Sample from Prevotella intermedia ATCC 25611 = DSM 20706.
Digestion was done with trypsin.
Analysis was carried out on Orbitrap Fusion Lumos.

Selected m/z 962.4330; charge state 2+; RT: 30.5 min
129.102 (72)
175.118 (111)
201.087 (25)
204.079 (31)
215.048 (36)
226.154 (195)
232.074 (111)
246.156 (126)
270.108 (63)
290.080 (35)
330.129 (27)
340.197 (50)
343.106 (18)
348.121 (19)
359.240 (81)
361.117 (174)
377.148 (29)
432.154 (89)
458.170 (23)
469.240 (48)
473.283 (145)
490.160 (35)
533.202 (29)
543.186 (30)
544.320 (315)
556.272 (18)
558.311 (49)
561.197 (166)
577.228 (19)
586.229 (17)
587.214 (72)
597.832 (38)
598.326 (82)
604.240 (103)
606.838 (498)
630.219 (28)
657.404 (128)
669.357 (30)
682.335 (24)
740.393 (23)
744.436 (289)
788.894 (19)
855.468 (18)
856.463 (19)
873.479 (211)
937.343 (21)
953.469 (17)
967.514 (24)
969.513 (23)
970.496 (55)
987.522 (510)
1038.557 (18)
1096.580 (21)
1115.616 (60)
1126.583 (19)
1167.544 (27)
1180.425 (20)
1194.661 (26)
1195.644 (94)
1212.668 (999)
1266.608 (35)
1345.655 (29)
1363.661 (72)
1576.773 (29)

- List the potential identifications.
  AC(cam)EAEC(triox)PKNESIANIAR (confidence 90%)

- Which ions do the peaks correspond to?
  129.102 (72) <none>
175.118 (111) <y_1>
201.087 (25) <int EA>
204.079 (31) <a_2>
215.048 (36) <none>
226.154 (195) <int PK>
232.074 (111) <b_2>
246.156 (126) <y_2>
270.108 (63) <none>
290.080 (35) <int C(cam)E>
330.129 (27) <int EAE>
340.197 (50) <int PKN>
343.106 (18) <b_3-H2O>
348.121 (19) <none>
359.240 (81) <y_3>
361.117 (174) <b_3>
377.148 (29) <int C(triox)PK>
432.154 (89) <b_4>
458.170 (23) <none>
469.240 (48) <int PKNE>
473.283 (145) <y_4>
490.160 (35) <int C(cam)EAE>
533.202 (29) <a_5>
543.186 (30) <b_5-H2O>
544.320 (315) <y_5>
556.272 (18) <int PKNES>
558.311 (49) <y_10(2+)>
561.197 (166) <b_5>
577.228 (19) <none>
586.229 (17) <none>
587.214 (72) <none>
597.832 (38) <y_11-H2O(2+)>
598.326 (82) <y_11-NH3(2+)>
604.240 (103) <none>
606.838 (498) <y_11(2+)>
630.219 (28) <none>
657.404 (128) <y_6>
669.357 (30) <int PKNESI>
682.335 (24) <y_12(2+)>
740.393 (23) <none>
744.436 (289) <y_7>
788.894 (19) <none>
855.468 (18) <y_8-H2O>
856.463 (19) <y_8-H2O isotope>
873.479 (211) <y_8>
937.343 (21) <b_8>
953.469 (17) <none>
967.514 (24) <none>
969.513 (23) <y_9-H2O>
970.496 (55) <y_9-NH3>
987.522 (510) <y_9>
1038.557 (18) <none>
1096.580 (21) <none>
1115.616 (60) <y_10>
1126.583 (19) <none>
1167.544 (27) <none>
1180.425 (20) <b_10>
1194.661 (26) <y_11-H2O>
1195.644 (94) <y_11-NH3>
1212.668 (999) <y_11>
1266.608 (35) <none>
1345.655 (29) <y_12-H2O>
1363.661 (72) <y_12>
1576.773 (29) <none>

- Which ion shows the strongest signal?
  The annotation at m/z 1212.668 is y_11, which stands for the last 11 residues (PKNESIANIAR), charge 1+.